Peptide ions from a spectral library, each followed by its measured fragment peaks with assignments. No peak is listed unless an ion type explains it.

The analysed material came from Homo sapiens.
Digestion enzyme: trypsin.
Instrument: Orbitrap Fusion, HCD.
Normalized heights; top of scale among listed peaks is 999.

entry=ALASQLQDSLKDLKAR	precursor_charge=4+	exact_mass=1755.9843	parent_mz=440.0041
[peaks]
157.13 Th, 999 <a(2)>
643.88 Th, 637 <y(11) 2+>
699.39 Th, 539 <y(12)-NH3 2+>
602.36 Th, 399 <y(5)>
578.82 Th, 383 <y(10)-NH3 2+>
587.33 Th, 367 <y(10) 2+>
185.13 Th, 354 <b(2)>
578.33 Th, 260 <b(11) 2+>
730.46 Th, 218 <y(6)>
523.30 Th, 217 <y(9) 2+>
216.10 Th, 214 <SQ internal>
374.25 Th, 210 <y(3)>
487.34 Th, 186 <y(4)>
244.17 Th, 180 <y(4) 2+>
Match confidence: 0.99

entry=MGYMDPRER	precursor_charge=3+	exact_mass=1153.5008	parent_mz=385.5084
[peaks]
279.16 Th, 999 <y(4) 2+>
136.08 Th, 191 <imm(Y)>
512.24 Th, 113 <y(8) 2+>
175.12 Th, 108 <y(1)>
270.65 Th, 104 <y(4)-NH3 2+>
193.10 Th, 86 <GY-CO internal>
540.29 Th, 62 <y(4)-NH3>
443.24 Th, 34 <y(3)-NH3>
352.13 Th, 32 <b(3)>
254.16 Th, 31 <PR internal>
304.16 Th, 31 <y(2)>
383.20 Th, 25 <PRE internal>
112.09 Th, 24 <imm(R-NH3)>
483.73 Th, 23 <y(7) 2+>
221.09 Th, 23 <GY internal>
557.32 Th, 21 <y(4)>
230.64 Th, 21 <y(3) 2+>
158.09 Th, 18 <y(1)-NH3>
189.07 Th, 16 <b(2)>
247.08 Th, 15 <MD internal>
286.15 Th, 13 <y(2)-H2O>
287.13 Th, 12 <y(2)-NH3>
655.31 Th, 11 <y(5)-NH3>
270.16 Th, 10 <y(4)-H2O 2+>
Match confidence: 0.99